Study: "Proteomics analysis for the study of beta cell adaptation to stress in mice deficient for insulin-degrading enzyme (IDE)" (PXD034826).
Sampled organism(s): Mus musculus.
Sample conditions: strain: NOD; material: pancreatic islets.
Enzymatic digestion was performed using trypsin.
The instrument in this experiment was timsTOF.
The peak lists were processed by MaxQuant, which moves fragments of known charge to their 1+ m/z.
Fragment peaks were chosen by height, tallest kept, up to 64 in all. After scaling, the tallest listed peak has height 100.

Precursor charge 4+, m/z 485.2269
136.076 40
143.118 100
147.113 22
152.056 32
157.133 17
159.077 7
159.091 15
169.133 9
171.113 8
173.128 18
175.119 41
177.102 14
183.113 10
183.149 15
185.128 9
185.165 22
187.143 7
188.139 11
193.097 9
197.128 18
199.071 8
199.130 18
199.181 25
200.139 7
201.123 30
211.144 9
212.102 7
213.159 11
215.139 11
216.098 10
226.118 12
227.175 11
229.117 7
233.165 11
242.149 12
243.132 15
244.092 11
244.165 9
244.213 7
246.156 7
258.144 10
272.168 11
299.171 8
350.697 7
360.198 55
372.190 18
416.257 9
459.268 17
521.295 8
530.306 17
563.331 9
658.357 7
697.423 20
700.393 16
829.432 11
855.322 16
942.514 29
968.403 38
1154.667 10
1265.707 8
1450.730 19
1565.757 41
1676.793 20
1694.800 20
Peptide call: NEEDATELVGLAQAVNAR with a calcium ion in place of two protons (+37.947 Da) (unlocalised) - fairly high, 90%
Protein's organism: Mus musculus
Observed mass: 1936.878 Da
Explained peaks: y(1) (175.119); a(2) (216.098); int. GLA (242.149); b(2) (244.092); y(2) (246.156); int. QAV (299.171); y(3) (360.198); y(4) (459.268); y(5) (530.306); y(6) (658.357); y(14) (1450.730); y(15) (1565.757); y(16)-H2O (1676.793); y(16) (1694.800)